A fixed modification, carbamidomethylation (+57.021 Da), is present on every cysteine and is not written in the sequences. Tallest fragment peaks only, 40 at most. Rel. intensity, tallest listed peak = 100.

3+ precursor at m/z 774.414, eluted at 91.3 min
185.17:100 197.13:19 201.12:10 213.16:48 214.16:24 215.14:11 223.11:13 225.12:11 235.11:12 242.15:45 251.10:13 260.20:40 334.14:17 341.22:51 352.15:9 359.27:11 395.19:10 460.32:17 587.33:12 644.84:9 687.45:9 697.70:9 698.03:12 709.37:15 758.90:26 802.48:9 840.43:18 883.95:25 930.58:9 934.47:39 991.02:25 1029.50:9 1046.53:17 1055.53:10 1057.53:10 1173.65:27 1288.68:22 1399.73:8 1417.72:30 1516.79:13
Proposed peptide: VLQLTSYVEDGGEKDNITVLK
Posterior probability: 0.99
Bond coverage: 14 of 20 | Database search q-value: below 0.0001 | From protein: Vinculin (A0A8R2M8N6) | Protein positions: 246-266 | Precursor neutral mass: 2320.220 Da
Marked peaks:
- 260.20: y2
- 359.27: y3
- 460.32: y4
- 687.45: y6
- 802.48: y7
- 1173.65: y11
- 587.33: y11(2+)
- 1288.68: y12
- 644.84: y12(2+)
- 1417.72: y13
- 709.37: y13(2+)
- 1516.79: y14
- 758.90: y14(2+)
- 840.43: y15(2+)
- 883.95: y16(2+)
- 934.47: y17(2+)
- 991.02: y18(2+)
- 213.16: b2
- 341.22: b3
- 1046.53: y19-17(2+)
- 185.17: a2
- 197.13: int LT-18
- 201.12: int TV
- 214.16: int LQ-28
- 215.14: int LT
- 223.11: int SY-28
- 242.15: int LQ
- 251.10: int SY
- 334.14: int TSY-18
- 352.15: int TSY

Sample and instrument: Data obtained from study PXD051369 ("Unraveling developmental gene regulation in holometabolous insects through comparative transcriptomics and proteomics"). Derived from Bombyx mori. Sample conditions: material: whole animal; time: pupa, day 3 post-pupation; stage: pupa. Digested with trypsin. Instrument: Orbitrap Exploris 480; fragmentation: HCD.